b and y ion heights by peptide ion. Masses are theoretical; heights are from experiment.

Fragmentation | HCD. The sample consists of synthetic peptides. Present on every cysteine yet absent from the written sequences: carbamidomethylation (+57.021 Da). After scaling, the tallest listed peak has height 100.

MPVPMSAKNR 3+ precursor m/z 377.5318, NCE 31
<pre>
(402.213,100) (y7^2);
(803.419,60) (y7);
(575.326,45) (y5);
(706.366,25) (y6);
(229.101,9) (b2);
(353.687,7) (y6^2);
(451.747,7) (y8^2);
(488.294,7) (y4);
(417.257,6) (y3);
(175.119,4) (y1);
(328.169,4) (b3);
(288.167,3) (y5^2);
(289.162,3) (y2);
(500.274,1) (y9^2)
</pre>

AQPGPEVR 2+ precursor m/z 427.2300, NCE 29
<pre>
(654.357,100) (y6);
(327.682,56) (y6^2);
(200.103,23) (b2);
(557.304,13) (y5);
(500.283,8) (y4);
(250.645,4) (y4^2);
(175.119,3) (y1);
(274.187,3) (y2)
</pre>

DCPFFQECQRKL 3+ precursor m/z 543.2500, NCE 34
<pre>
(676.843,100) (y10^2);
(554.782,37) (y8^2);
(628.316,35) (y9^2);
(276.065,34) (b2);
(1108.557,29) (y8);
(961.488,23) (y7);
(833.430,21) (y6);
(704.387,18) (y5);
(481.248,8) (y7^2);
(132.102,7) (y1);
(260.197,7) (y2);
(1255.625,7) (y9);
(416.298,6) (y3);
(544.357,6) (y4);
(417.219,2) (y6^2);
(352.697,1) (y5^2)
</pre>

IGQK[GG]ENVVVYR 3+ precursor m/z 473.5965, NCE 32
<pre>
(536.319,100) (y4);
(437.251,80) (y3);
(338.182,22) (y2);
(175.119,20) (y1);
(784.395,17) (b6);
(635.388,16) (y5);
(749.430,10) (y6);
(670.352,9) (b5);
(883.463,9) (b7);
(171.113,5) (b2);
(299.171,5) (b3);
(392.701,4) (b6^2);
(541.309,4) (b4);
(268.663,3) (y4^2);
(442.235,3) (b7^2);
(878.473,3) (y7);
(1120.611,3) (y8)
</pre>

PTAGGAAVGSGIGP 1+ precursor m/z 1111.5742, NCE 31
<pre>
(526.262,100) (b7);
(625.330,60) (b8);
(455.225,43) (b6);
(826.405,35) (b11);
(939.489,23) (b12);
(270.145,13) (b3);
(769.384,12) (b10)
</pre>

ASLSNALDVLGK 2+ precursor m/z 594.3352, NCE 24
<pre>
(916.510,100) (y9);
(829.478,49) (y8);
(644.398,45) (y6);
(515.301,43) (y10^2);
(715.435,31) (y7);
(204.134,30) (y2);
(531.314,21) (y5);
(1029.594,18) (y10);
(317.218,17) (y3);
(359.193,15) (b4);
(159.076,13) (b2);
(558.817,10) (y11^2);
(416.287,9) (y4);
(272.160,7) (b3);
(544.273,7) (b6);
(458.759,4) (y9^2);
(473.235,4) (b5);
(871.452,4) (b9);
(984.536,4) (b10);
(147.113,3) (y1);
(415.243,3) (y8^2);
(772.384,3) (b8);
(657.357,2) (b7);
(1116.626,2) (y11)
</pre>